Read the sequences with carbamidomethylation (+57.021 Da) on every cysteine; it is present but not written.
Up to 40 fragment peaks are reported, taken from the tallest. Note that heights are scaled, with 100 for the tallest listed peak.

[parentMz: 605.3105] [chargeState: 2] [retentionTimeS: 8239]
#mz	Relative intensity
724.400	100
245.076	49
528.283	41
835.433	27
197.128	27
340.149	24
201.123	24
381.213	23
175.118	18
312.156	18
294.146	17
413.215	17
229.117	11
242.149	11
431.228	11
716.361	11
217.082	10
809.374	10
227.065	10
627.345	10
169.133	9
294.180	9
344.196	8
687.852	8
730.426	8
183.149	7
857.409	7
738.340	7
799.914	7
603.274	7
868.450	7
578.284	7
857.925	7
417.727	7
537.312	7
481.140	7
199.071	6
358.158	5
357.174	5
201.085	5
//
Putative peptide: EDLQPVFSFK - almost certain, 99%
Precursor mass error: -1.1 ppm; Matched intensity: 69%; Backbone bonds with an ion: 7 of 9; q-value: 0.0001; Measured neutral mass: 1208.606 Da; Order taken from the database: E1-D2, F9-K10
Explained peaks: 294.180 y2, 381.213 y3, 528.283 y4, 627.345 y5, 724.400 y6, 245.076 b2, 358.158 b3, 835.433 y7-NH3, 417.727 y7-H2O^2, 227.065 b2-H2O, 340.149 b3-H2O, 217.082 a2, 169.133 internal-PV-CO, 197.128 internal-PV, 201.123 internal-DL-CO, 229.117 internal-DL, 242.149 internal-LQ, 344.196 internal-PVF, 357.174 internal-DLQ, 431.228 internal-PVFS

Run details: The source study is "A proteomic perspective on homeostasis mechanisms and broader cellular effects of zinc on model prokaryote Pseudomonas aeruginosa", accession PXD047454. Organism(s): Pseudomonas aeruginosa PAO1. Sample conditions: material: cells; medium: M9 minimal medium; time: 16 h (mid-log phase). Proteins were subjected to digestion with trypsin. What were the spectra measured on? Q Exactive.